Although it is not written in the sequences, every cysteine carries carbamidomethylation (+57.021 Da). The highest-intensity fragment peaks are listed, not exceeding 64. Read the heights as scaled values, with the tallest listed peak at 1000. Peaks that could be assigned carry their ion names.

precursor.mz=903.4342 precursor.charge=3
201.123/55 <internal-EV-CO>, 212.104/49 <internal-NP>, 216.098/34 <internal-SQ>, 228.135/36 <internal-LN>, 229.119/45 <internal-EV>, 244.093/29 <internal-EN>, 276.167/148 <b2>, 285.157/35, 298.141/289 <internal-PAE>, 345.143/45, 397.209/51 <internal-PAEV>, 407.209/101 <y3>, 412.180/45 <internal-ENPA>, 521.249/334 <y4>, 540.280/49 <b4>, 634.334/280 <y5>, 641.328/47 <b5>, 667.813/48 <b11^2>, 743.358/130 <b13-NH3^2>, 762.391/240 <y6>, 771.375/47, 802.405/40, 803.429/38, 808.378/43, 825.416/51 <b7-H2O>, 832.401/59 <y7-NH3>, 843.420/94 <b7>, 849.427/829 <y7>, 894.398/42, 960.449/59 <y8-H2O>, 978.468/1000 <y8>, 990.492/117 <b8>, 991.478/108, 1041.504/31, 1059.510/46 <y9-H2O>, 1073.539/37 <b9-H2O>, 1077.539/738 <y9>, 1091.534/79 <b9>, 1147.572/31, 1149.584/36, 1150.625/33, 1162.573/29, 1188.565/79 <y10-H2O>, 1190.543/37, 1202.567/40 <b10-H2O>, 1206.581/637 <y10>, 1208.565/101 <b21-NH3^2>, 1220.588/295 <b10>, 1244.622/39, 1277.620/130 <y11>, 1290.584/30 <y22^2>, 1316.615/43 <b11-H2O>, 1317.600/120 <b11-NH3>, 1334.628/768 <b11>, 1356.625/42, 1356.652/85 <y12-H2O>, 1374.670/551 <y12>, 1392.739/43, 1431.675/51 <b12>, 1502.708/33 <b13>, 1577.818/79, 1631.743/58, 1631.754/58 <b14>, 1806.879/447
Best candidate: KFTYTTTFTENPAEVESQLNMTR - very strong, 99%
Taxon: Danio rerio

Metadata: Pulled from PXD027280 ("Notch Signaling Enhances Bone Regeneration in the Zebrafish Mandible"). Sample source (organism): Danio rerio. Sample conditions: material: regenerating mandible tissue. Protease used: trypsin. Instrument: Q Exactive HF. The software merged each recognised isotope cluster into one peak at charge 1.